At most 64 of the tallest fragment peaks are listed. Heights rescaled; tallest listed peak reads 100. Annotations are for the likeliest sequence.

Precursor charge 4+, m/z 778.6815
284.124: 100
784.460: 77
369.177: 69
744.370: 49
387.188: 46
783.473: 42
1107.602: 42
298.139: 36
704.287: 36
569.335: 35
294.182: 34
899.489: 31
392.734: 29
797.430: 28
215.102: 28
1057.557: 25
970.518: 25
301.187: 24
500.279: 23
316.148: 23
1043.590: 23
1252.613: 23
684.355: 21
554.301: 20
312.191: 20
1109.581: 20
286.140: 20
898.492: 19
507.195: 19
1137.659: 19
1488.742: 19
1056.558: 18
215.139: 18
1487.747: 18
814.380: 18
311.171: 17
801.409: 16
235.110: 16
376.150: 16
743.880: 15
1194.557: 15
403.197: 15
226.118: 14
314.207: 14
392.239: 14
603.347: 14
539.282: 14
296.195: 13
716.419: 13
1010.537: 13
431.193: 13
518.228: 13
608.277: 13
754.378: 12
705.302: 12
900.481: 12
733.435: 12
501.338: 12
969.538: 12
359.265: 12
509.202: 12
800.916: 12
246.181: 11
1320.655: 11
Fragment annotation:
569.335,y11^2+
603.347,y6
716.419,y7
1137.659,y11
1252.613,b10
Hits:
  LDYDIEKDFIPITVIAQPPQVIVVNSGK, 60%
Precursor neutral mass: 3110.697 Da
Likely interfering peptide: DVTAIAGPASEGMLVTLPADFSADPANAALVK (4+), giving b2 215.102, y2 246.181, b3 316.148, y3 359.265, b4 387.188, y5 501.338, y8 783.473, y10 969.538

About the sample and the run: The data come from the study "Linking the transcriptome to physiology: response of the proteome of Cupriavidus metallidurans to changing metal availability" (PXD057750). The origin of the sample is Cupriavidus metallidurans CH34. Sample conditions: medium: Tris-buffered mineral salt medium with sodium gluconate. The protease used was trypsin. Mass spectrometer Orbitrap Exploris 480, fragmentation HCD.